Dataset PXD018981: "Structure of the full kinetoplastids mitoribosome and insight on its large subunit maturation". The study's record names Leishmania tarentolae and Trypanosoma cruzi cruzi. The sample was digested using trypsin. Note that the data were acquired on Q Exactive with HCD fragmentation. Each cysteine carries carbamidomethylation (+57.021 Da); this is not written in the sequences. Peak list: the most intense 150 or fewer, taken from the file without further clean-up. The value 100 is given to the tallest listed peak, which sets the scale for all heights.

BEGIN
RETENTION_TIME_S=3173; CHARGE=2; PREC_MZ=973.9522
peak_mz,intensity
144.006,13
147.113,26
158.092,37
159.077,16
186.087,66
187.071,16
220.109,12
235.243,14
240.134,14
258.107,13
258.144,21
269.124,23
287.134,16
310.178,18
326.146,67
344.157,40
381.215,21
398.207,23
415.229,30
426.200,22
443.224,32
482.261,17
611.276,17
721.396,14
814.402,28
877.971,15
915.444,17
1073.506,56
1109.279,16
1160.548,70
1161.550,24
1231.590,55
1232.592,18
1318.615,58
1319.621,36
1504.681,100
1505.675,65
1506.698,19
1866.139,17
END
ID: NATGVGESASGTTSSSATAYK
Match probability: 99%
Precursor mass error: +1.7 ppm | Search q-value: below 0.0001 | Protein match: Chaperone protein DNAJ-like protein (LtaPh_2006000, A0A640KG03) | Taxon: Leishmania tarentolae | Neutral mass: 1945.890 Da | Order taken from the database: N1-A2, G6-E7, G11-T12, S14-A17
Matched peaks: 1504.681 y16, 1160.548 y12, 326.146 b4-H2O, 186.087 b2, 1505.675 y16 isotope, 1318.615 y14, 1073.506 y11, 1231.590 y13, 344.157 b4, 158.092 a2, 1319.621 y14 isotope, 443.224 b5, 415.229 a5, 814.402 y8, 147.113 y1, 1161.550 y12 isotope, 269.124 b3-H2O, 426.200 b5-NH3, 258.144 int. TGV, 381.215 y3, 1232.592 y13 isotope, 310.178 y2, 482.261 y4, 915.444 y9, 611.276 b7-H2O, 287.134 b3, 159.077 int. TG, 187.071 int. GE, 240.134 int. TGV-H2O